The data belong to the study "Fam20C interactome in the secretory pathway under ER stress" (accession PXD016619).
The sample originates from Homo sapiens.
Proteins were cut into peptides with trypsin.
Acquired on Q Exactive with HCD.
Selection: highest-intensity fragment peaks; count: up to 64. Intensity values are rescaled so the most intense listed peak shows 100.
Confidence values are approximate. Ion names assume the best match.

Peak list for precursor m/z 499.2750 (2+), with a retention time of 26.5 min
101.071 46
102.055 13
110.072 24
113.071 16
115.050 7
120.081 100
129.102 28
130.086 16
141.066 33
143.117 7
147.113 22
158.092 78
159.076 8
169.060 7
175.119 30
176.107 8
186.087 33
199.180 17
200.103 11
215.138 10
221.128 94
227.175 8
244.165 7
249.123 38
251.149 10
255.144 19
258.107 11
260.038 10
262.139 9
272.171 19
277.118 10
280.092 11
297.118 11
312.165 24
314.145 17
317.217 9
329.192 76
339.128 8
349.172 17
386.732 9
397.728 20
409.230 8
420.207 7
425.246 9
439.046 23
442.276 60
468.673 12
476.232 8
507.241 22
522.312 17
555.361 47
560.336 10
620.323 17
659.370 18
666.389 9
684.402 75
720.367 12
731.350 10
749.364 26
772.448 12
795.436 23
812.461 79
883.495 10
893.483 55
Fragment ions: 101.071 Imm-Q; 102.055 Imm-E; 158.092 a2; 169.060 b2-NH3; 175.119 y1; 186.087 b2; 199.180 LL-CO internal; 200.103 AQ internal; 227.175 LL internal; 255.144 y2-NH3; 258.107 QE internal; 272.171 y2; 297.118 b3-NH3; 312.165 y3-NH3; 314.145 b3; 329.192 y3; 397.728 y7-H2O 2+; 425.246 y4-NH3; 442.276 y4; 555.361 y5; 666.389 y6-H2O; 684.402 y6; 795.436 y7-NH3; 812.461 y7; 883.495 y8
Best hit: NAQELLGPR
How sure: 99%
Modifications: none
Chemical formula: C42H72N14O14
Calculated mass: 996.5352 Da
Share of listed intensity explained: 49%
Neutral mass: 996.535 Da
Order taken from the database: none